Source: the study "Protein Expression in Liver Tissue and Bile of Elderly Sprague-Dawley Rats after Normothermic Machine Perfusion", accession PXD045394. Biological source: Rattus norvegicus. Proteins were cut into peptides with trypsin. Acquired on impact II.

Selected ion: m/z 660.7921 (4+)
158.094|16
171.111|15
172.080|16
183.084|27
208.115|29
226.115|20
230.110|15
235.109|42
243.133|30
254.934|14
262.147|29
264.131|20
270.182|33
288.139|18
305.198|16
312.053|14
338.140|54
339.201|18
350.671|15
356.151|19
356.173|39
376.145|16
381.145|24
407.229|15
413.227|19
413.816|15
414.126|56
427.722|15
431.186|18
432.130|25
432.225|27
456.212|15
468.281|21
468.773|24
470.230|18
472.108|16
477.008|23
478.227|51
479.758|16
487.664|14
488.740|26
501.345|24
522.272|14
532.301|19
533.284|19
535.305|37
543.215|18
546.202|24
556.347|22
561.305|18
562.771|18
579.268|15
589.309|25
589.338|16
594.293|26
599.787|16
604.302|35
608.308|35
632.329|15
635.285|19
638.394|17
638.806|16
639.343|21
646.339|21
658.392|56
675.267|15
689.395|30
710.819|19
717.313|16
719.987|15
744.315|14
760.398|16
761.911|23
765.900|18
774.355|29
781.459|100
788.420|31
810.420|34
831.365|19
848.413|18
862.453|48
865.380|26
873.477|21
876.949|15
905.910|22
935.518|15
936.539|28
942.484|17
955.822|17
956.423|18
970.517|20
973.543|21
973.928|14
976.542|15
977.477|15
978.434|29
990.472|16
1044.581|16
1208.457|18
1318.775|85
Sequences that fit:
#1 VGDGMSLGNDFDVFAHIGNDTSESR [0.90]
Theoretical neutral mass: 2639.1558 Da | Mass error: -6.2 ppm | Share of listed intensity explained: 11% | Backbone bonds with an ion: 10 of 24 | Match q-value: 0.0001 | Measured neutral mass: 2639.139 Da | Order not fixed by the main ion series: V1-G8, D10-F11, V13-H16, G18-N19, S22-E23, S24-R25
Ions assigned:
158.09 → y1-NH3
262.15 → y2
478.23 → y4
579.27 → y5
717.31 → b8
774.36 → y14++
831.37 → b9
865.38 → y8
973.93 → b19++
978.43 → y9
1208.46 → b12